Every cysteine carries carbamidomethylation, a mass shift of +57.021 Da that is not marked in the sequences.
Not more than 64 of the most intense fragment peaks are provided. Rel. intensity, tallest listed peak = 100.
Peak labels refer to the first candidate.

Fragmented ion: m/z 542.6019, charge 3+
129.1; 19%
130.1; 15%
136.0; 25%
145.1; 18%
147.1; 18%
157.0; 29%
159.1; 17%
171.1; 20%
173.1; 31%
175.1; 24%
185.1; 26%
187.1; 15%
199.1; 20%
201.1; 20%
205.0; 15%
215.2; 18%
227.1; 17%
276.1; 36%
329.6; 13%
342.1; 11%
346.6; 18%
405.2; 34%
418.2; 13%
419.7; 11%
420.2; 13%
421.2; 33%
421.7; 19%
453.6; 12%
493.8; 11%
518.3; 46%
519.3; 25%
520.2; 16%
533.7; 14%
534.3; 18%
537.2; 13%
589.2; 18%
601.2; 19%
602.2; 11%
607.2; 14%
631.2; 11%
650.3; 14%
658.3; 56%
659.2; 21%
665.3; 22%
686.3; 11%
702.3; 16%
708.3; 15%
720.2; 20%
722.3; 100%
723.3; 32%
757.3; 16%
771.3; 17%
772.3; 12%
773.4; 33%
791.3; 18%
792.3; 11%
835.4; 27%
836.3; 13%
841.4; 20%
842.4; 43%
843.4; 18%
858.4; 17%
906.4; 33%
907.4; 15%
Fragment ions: y1+ +R = 175.1 | y2+ +T = 276.1 | y3+ +E = 405.2 | y4+ +I = 518.3 | y5+ +M[Oxidation] = 665.3 | y6+ +G = 722.3 | y7+ +L = 835.4 | y7++ = 418.2 | y8+ +A = 906.4 | y8++ = 453.6 | b2+ +AT = 173.1 | b6+ = 607.2 | b7+ +I = 720.2 | b8+ +A = 791.3 | y1-H2O+ = 157.0 | b6-H2O+ = 589.2 | b7-H2O+ = 702.3 | b8-H2O+ = 773.4 | a2+ = 145.1 | y6+ iso1 = 723.3 | b8+ iso1 = 792.3 | y7+ iso1 = 836.3 | y8+ iso1 = 907.4
Rank 1: ATETM[Oxidation]GIALGM[Oxidation]IETR
Conf.: confident, 99%
Mods: oxidation on M5 and oxidation on M11; Chemical formula: C66H116N18O25S2; Theoretical neutral mass: 1624.7800 Da; Intensity explained: 45%; Backbone bonds with an ion: 10 of 14; Measured neutral mass: 1624.784 Da; Residues whose order the peaks leave open: A1-T2, E3-G6

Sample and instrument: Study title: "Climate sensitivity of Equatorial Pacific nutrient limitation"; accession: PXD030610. Sample details: organism: marine plankton community; material: filtered near-surface seawater particles. Enzyme used for proteolysis: trypsin. Data acquired on Orbitrap Fusion. Fragments were measured at unit resolution, so match them within 0.5 m/z.